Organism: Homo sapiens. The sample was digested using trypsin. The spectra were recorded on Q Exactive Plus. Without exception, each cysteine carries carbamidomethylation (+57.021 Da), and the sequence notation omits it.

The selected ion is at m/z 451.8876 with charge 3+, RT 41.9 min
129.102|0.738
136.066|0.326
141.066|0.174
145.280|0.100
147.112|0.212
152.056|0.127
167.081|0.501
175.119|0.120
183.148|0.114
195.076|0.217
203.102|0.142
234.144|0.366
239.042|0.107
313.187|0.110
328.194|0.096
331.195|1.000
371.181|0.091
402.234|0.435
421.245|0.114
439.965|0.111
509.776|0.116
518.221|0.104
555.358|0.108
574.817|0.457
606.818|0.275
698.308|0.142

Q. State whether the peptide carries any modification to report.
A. Yep: phosphorylation on S2 and oxidation on M6.

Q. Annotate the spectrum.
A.
  147.112 y1
  234.144 y2
  331.195 y3
  402.234 y4
  509.776 y9 2+
  239.042 b2
  129.102 y1-H2O
  313.187 y3-H2O
  141.066 b2-H3PO4
  371.181 b7-H3PO4 2+

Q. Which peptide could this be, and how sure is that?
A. AS[Phospho]PIKM[Oxidation]DLAPSK
How sure: almost certain
Competing matches: none found

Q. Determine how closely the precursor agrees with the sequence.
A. By calculation the m/z is 451.8876, which means an error of -0.1 ppm.